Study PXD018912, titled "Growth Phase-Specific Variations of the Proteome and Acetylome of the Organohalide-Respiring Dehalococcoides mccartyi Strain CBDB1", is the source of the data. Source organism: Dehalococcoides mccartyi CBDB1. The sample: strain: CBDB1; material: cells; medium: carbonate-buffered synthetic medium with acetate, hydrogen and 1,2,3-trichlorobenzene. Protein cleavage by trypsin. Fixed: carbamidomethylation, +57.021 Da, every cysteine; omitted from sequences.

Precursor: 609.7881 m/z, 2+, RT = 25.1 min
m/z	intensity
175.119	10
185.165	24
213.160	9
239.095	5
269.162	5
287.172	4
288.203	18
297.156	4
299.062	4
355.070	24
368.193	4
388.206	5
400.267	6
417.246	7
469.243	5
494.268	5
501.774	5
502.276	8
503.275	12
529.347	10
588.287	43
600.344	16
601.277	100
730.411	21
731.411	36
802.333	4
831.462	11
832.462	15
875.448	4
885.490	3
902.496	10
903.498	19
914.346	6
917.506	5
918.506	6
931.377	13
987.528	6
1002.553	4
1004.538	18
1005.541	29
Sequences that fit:
* [Carbamyl]-AAEESRDEIR 0.35
* another sequence or form 0.65
Neutral mass: 1217.562 Da
Labelled peaks:
175.119	10	y1
185.165	24	?
213.160	9	?
239.095	5	?
269.162	5	?
287.172	4	?
288.203	18	y2
297.156	4	?
299.062	4	?
355.070	24	?
368.193	4	?
388.206	5	y6^2+
400.267	6	?
417.246	7	y3
469.243	5	?
494.268	5	?
501.774	5	?
502.276	8	?
503.275	12	?
529.347	10	?
588.287	43	?
600.344	16	?
601.277	100	precursor-17^2+
730.411	21	?
731.411	36	?
802.333	4	b7
831.462	11	?
832.462	15	?
875.448	4	?
885.490	3	?
902.496	10	?
903.498	19	?
914.346	6	b8-17
917.506	5	?
918.506	6	?
931.377	13	b8
987.528	6	?
1002.553	4	?
1004.538	18	?
1005.541	29	?